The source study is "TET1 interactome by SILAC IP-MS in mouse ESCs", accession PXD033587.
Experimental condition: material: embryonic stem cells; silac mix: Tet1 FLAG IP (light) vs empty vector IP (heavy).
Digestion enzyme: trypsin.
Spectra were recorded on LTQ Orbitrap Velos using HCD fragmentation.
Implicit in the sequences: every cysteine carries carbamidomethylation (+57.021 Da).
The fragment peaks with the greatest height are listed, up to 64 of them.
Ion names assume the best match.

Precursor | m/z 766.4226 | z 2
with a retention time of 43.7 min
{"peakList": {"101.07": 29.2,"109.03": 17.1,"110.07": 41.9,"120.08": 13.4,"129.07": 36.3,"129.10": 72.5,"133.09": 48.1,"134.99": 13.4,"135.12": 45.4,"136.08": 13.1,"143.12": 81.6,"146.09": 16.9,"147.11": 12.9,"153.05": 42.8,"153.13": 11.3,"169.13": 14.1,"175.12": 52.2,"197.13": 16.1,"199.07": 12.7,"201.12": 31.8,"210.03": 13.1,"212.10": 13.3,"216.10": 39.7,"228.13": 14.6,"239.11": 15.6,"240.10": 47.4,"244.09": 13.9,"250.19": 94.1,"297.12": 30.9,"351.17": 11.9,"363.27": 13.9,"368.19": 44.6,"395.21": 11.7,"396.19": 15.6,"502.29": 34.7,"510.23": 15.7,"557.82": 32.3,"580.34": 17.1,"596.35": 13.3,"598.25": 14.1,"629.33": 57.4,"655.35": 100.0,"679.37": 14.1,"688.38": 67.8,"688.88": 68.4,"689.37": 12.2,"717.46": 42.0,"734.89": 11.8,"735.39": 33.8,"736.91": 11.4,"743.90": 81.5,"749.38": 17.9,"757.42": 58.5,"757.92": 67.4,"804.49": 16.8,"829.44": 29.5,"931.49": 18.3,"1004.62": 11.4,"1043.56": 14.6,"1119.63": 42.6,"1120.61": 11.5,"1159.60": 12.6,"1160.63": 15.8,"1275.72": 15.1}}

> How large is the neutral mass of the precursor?
1530.831 Da, calculated as (m/z − 1.00728) × 2.

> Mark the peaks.
y1 +K[+6.0201] = 153.13, y2 +P = 250.19, y3 +L = 363.27, y7 = 717.46, y8 +S = 804.49, y10 +SL = 1004.62, y11 +D = 1119.63, y13 +GV = 1275.72, y1-H2O = 135.12, b2-H2O = 239.11, b2-NH3 = 240.10, b3-NH3 = 297.12, b4-H2O = 395.21, b4-NH3 = 396.19, b5-H2O = 510.23, b6-NH3 = 598.25, a1 = 101.07, parent-H2O 2+ = 757.42, parent-NH3 2+ = 757.92

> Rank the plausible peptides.
QQGVDSLSPVASLPK[+6.0201]
Estimated confidence: firm
Other possibilities: none close

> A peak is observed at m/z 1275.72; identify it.
m/z 1275.72 = y13; the last 13 residues (GVDSLSPVASLPK), charge 1+.

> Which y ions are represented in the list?
y1, y2, y3, y7, y8, y10, y11 and y13.

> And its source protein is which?
Zinc finger MYM-type protein 2 (Zmym2, Q9CU65), residues 298 to 312; number of other genes with the same peptide: 1.

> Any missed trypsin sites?
No missed cleavages.